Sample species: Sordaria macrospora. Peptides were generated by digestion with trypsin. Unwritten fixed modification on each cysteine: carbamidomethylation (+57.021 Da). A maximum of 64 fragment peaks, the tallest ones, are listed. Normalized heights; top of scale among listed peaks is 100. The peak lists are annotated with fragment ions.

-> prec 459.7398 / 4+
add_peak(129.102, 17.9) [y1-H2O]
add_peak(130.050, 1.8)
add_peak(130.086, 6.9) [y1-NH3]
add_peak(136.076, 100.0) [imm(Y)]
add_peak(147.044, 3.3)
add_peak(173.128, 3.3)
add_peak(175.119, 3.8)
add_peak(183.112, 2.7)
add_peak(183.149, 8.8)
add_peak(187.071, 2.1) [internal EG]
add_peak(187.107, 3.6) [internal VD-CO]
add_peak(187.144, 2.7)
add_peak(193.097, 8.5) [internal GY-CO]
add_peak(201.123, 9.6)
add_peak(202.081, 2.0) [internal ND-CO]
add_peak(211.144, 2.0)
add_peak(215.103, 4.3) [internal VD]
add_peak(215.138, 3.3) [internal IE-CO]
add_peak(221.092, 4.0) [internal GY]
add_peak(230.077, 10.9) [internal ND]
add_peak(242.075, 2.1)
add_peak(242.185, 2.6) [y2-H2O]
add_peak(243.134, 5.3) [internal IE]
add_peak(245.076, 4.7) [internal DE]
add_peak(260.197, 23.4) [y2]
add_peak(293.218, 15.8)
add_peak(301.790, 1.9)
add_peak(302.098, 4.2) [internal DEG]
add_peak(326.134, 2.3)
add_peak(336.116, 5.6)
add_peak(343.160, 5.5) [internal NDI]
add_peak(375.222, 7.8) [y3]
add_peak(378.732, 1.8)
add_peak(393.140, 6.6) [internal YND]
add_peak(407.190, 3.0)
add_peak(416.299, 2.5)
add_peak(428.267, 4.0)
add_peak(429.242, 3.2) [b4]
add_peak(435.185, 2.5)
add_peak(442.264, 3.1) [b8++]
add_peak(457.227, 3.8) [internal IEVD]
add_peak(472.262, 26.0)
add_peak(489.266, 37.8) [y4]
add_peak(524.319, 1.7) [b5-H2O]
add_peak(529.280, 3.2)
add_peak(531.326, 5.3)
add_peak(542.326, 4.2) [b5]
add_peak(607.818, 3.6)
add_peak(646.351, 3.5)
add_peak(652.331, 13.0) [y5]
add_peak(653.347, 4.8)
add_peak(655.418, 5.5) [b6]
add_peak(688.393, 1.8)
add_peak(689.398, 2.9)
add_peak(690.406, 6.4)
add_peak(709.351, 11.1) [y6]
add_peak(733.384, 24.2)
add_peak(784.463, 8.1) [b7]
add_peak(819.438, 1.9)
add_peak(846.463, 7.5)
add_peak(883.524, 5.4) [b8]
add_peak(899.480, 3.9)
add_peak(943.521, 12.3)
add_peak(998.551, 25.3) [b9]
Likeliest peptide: KGDKIIEVDEGYNDIK - firm, 99%
Intensity explained: 65%
Cleavages seen: 11 of 15
Protein match: acetyl-CoA C-acetyltransferase (SMACR_04779, A0A8S9A127)
Species: Sordaria macrospora
Observed mass: 1834.930 Da
Stretches of unproven order: K1-K4, I15-K16